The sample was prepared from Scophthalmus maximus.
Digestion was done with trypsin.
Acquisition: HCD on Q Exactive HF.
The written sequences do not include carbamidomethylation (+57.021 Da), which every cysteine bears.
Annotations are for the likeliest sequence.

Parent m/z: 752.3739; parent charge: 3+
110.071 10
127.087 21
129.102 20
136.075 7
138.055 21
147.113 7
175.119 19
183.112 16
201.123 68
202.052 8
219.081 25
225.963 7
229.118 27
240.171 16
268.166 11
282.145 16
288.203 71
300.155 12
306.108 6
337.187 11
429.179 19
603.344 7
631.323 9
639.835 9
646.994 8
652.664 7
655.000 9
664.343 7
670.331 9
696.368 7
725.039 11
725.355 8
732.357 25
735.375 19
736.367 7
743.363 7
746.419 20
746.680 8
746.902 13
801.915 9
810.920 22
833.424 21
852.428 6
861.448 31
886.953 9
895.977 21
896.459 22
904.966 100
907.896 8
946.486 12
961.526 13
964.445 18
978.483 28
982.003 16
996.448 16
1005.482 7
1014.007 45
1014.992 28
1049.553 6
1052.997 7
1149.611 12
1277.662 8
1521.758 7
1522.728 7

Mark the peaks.
y1 (175.119), a2 (201.123), internal-AM[+15.9949] (219.081), b2 (229.118), b3-H2O (282.145), y2 (288.203), b3 (300.155), b4-H2O (429.179), y5 (603.344), y14-H2O^2 (801.915), y14^2 (810.920), y15^2 (861.448), y16-NH3^2 (896.459), y16^2 (904.966), y17-CH4SO^2 (946.486), y8 (961.526), y17^2 (978.483), y18-CH4SO^2 (982.003), y18-NH3^2 (1005.482), y18^2 (1014.007), y10 (1149.611), y11 (1277.662)

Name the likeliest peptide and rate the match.
EVAM[+15.9949]STETIQTSKTEISDLR [confident, 99%]

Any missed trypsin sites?
1 altogether: after K13.

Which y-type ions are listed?
y1, y2, y5, y8, y10, y11, y14, y15, y16, y17 and y18.

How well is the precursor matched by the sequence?
By calculation the m/z is 752.3739, which means an error of 0.0 ppm.

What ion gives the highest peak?
m/z 904.966: y16^2, the last 16 residues (STETIQTSKTEISDLR), charge 2+.